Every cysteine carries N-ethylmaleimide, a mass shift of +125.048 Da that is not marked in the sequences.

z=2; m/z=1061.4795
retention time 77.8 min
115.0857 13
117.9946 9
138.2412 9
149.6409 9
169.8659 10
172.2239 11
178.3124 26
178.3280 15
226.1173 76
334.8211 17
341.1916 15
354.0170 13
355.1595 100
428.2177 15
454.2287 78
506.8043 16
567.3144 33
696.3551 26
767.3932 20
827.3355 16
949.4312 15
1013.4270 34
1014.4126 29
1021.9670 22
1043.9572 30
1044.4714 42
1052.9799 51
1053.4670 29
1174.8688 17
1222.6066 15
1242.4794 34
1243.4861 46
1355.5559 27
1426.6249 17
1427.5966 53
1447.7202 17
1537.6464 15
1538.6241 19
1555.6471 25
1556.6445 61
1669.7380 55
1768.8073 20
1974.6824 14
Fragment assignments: 341.1916 (y3), 827.3355 (y6), 1013.4270 (y7), 1242.4794 (y9), 1355.5559 (y10), 1426.6249 (y11), 1555.6471 (y12), 226.1173 (b2), 355.1595 (b3), 454.2287 (b4), 567.3144 (b5), 696.3551 (b6), 767.3932 (b7), 1537.6464 (y12-H2O), 1538.6241 (y12-NH3), 1052.9799 (p-NH3²⁺), 1243.4861 (y9 13C)
Match: PQEVIEALNDWCEEHGK 99%
Precursor mass error: -1.4 ppm; Bonds covered: 10 of 16; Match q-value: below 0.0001; Order taken from the database: P1-Q2, N9-D10, C12-E14, H15-K17

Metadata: The study's record names Yarrowia lipolytica and Rhodotorula toruloides. The sample: strain: IFO0880; material: cells; method: label-free data-dependent acquisition, Orbitrap Fusion Lumos. Digestion was done with trypsin. Fragmentation: HCD.